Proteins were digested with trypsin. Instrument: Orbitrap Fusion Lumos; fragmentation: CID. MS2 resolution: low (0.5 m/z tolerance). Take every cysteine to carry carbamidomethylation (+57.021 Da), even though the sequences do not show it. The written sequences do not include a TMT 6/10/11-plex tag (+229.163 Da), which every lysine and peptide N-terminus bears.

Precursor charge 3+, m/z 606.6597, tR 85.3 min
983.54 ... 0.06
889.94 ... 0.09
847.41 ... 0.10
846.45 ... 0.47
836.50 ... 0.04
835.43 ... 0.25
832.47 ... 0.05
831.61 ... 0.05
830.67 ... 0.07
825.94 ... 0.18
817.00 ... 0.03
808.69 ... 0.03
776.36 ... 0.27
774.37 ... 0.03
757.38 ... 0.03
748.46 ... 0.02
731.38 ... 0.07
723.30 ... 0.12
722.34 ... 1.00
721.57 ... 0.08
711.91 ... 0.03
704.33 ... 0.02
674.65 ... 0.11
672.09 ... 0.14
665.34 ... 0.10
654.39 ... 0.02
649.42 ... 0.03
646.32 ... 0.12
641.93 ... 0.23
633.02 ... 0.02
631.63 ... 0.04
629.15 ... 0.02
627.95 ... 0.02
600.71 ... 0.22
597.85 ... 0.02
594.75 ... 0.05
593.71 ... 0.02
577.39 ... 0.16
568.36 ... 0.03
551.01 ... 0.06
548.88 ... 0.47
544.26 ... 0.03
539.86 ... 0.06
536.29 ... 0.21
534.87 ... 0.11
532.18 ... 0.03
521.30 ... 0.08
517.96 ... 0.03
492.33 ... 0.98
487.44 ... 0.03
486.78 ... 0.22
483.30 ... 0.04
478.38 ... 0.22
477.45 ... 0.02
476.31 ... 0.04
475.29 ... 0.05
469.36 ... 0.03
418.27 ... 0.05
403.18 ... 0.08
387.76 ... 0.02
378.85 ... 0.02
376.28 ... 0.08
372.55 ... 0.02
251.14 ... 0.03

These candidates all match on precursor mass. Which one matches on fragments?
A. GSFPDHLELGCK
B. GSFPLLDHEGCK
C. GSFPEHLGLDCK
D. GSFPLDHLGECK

D. Matching the b and y ions to the spectrum gives 13 for A, 14 for B, 8 for C and 19 for D.

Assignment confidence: firm
Explained peaks:
- y(1), 376.28
- y(2), 536.29
- y(3), 665.34
- y(4), 722.34
- y(5), 835.43
- y(6)^2, 486.78
- y(7)^2, 544.26
- y(9)^2, 649.42
- b(3), 521.30
- b(5), 731.38
- b(6), 846.45
- b(7), 983.54
- b(7)^2, 492.33
- b(8)^2, 548.88
- b(9)^2, 577.39
- b(10)^2, 641.93
- y(4)-H2O, 704.33
- y(4) iso1, 723.30
- y(5) iso1, 836.50
- b(6) iso1, 847.41